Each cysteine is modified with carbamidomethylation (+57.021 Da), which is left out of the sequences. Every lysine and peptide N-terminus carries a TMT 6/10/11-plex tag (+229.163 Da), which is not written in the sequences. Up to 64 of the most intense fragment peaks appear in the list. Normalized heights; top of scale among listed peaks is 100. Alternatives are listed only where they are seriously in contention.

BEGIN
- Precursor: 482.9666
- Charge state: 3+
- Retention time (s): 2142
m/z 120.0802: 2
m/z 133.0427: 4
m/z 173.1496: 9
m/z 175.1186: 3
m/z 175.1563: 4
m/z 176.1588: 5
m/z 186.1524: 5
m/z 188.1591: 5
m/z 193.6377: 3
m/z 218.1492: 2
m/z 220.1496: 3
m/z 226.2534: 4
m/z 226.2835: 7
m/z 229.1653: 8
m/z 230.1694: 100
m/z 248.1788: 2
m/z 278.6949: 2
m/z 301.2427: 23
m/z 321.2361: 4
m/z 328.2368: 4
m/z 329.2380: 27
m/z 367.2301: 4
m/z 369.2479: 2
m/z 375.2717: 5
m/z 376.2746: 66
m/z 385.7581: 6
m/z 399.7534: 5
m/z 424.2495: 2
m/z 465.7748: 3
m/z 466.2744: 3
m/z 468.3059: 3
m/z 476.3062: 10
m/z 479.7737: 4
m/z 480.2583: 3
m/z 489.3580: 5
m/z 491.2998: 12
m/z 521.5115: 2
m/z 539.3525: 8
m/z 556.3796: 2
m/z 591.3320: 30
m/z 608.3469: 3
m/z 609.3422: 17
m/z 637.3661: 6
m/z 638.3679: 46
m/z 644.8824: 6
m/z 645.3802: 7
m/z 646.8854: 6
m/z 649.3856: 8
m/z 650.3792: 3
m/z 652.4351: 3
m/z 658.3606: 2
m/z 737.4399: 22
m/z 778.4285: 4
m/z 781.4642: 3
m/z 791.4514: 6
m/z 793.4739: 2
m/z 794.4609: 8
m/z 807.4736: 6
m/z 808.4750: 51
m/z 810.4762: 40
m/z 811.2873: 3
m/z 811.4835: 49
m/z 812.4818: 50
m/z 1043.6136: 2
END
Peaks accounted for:
  376.2746 y1 +K
  489.3580 y2 +I
  649.3856 y3 +C
  778.4285 y4 +E
  193.6377 b1^2+ +R
  556.3796 b3 +VA
  278.6949 b3^2+
  399.7534 b5^2+ +LE
  479.7737 b6^2+ +C
  1043.6136 y7-H2O
  468.3059 b2-NH3
  539.3525 b3-NH3
  652.4351 b4-NH3
  781.4642 b5-NH3
  133.0427 immonium C(cam)
  230.1694 intact tag
Top candidate: RVALECIK, probability 0.99
Molecular formula: C58[13C]8H117N15[15N]2O16S | Calculated monoisotopic mass: 1445.8794 Da | Matched intensity: 29% | Cleavages seen: 6 of 7 | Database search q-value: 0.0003 | Order not fixed by the main ion series: V2-A3

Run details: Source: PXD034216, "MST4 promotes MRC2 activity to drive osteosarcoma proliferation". Material from Homo sapiens was analysed. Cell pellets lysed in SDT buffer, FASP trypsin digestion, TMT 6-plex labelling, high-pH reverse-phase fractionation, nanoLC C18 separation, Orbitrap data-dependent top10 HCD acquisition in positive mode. Sample details: strain: SaOS-2; material: osteosarcoma cells; tmt mix: MST4 overexpression and empty vector control, three replicates each. Proteolysis: trypsin. Note that the data were acquired on Orbitrap Fusion with HCD fragmentation.